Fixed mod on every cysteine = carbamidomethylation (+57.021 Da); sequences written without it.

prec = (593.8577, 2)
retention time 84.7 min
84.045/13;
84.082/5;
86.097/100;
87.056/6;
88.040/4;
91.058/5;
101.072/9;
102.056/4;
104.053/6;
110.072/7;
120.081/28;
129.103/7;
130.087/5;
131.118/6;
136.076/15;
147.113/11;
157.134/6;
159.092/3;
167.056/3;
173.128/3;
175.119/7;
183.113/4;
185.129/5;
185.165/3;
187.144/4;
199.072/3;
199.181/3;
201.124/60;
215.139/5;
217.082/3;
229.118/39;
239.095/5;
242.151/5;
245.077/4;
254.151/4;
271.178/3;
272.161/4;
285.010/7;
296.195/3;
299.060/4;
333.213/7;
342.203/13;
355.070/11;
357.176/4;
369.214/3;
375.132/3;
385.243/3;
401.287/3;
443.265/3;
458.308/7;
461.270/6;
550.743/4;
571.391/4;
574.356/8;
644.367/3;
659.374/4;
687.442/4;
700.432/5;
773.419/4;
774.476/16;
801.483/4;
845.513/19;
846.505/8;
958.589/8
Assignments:
147.113 → y1 +K
333.213 → y3 +SV
461.270 → y4 +Q
574.356 → y5 +L
687.442 → y6 +I
774.476 → y7 +S
845.513 → y8 +A
958.589 → y9 +L
229.118 → b2 +DL
342.203 → b3 +L
129.103 → y1-H2O
130.087 → y1-NH3
443.265 → y4-H2O
88.040 → a1
201.124 → a2
157.134 → LA-CO internal
185.129 → LA internal
242.151 → LQ internal
254.151 → LAS-H2O internal
272.161 → LAS internal
385.243 → LLAS internal
84.045 → Q-NH3 immonium
84.082 → K-NH3 immonium
86.097 → L/I immonium
101.072 → Q immonium
Interpretation: DLLASILQSVK [high]
Modifications: none | Chemical formula: C53H95N13O17 | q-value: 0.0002 | Observed mass: 1185.701 Da | Order taken from the database: D1-L2, S9-V10

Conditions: The protein sample was treated with trypsin for digestion. Fragmentation technique: HCD.